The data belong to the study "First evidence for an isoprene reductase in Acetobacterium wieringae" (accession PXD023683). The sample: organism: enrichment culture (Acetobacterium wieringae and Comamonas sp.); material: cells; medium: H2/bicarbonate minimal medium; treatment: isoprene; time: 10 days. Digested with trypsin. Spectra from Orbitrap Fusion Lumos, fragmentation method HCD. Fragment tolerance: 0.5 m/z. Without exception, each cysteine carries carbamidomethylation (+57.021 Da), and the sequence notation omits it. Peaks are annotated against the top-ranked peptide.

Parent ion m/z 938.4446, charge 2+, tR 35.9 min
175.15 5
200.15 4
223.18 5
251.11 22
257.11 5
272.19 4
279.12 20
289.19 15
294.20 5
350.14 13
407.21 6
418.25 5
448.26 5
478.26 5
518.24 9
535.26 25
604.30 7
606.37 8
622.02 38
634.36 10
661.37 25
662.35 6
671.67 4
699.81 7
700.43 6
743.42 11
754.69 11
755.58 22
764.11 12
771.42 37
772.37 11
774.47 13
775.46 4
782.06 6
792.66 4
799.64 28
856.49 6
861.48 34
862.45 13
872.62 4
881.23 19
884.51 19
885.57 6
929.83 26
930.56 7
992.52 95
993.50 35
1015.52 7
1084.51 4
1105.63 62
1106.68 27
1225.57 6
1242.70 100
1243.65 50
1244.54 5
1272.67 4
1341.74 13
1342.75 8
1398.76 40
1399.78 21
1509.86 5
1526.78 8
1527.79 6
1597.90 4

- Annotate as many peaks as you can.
  175.15: y1, 251.11: a2, 272.19: y2-17, 279.12: b2, 289.19: y2, 350.14: b3, 418.25: y3, 478.26: b4, 518.24: b5-17, 535.26: b5, 604.30: y4, 606.37: a6, 622.02: y10^2+, 634.36: b6, 661.37: y5, 662.35: y5 M+1, 671.67: y11^2+, 743.42: a7, 764.11: y13^2+, 771.42: b7, 772.37: b7 M+1, 774.47: y6, 775.46: y6 M+1, 799.64: y14^2+, 856.49: a8, 861.48: y7, 862.45: y7 M+1, 881.23: y15^2+, 884.51: b8, 885.57: b8 M+1, 929.83: precursor-18^2+, 992.52: y8, 993.50: y8 M+1, 1015.52: b9, 1084.51: b10-18, 1105.63: y9, 1106.68: y9 M+1, 1225.57: y10-17, 1242.70: y10, 1243.65: y10 M+1, 1272.67: b12, 1341.74: y11, 1342.75: y11 M+1, 1398.76: y12, 1399.78: y12 M+1, 1509.86: y13-17, 1526.78: y13, 1527.79: y13 M+1, 1597.90: y14

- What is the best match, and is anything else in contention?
  DYAQGVHIMSLGWENR
Conf.: high

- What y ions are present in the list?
  y1, y2, y3, y4, y5, y6, y7, y8, y9, y10, y11, y12, y13, y14 and y15.

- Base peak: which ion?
  The m/z 1242.70 peak is y10, meaning the last 10 residues (HIMSLGWENR), charge 1+.

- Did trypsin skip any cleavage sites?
  None were missed.